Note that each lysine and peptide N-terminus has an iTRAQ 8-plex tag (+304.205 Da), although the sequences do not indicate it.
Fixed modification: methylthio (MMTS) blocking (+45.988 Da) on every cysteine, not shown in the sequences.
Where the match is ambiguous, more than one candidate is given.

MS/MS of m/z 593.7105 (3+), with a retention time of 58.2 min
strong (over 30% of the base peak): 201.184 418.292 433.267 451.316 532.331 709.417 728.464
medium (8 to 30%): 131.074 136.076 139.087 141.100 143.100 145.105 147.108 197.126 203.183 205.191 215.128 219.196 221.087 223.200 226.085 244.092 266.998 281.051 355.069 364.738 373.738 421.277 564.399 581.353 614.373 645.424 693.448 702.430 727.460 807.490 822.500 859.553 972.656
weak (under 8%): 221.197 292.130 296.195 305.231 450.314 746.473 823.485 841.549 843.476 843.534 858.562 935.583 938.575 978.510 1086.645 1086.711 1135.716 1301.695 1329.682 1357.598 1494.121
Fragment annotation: [(451.32, "y1"), (564.40, "y2"), (693.45, "y3"), (807.49, "y4"), (433.27, "b1"), (532.33, "b2"), (645.42, "b3"), (746.47, "b4"), (859.55, "b5"), (972.66, "b6"), (728.46, "b4-18"), (841.55, "b5-18")]
Putative IDs: {"QVITLLNELK": "99%"}
PTMs: only the fixed ones
Theoretical neutral mass: 1778.1127 Da
Mass error: -1.7 ppm
Cleavages seen: 9 of 9
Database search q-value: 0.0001
Neutral mass: 1778.110 Da

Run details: Taxonomy: Homo sapiens. Experimental condition: strain: Calu-3; material: cells. Enzymatic digestion was performed using trypsin. Note that the instrument was TripleTOF 5600.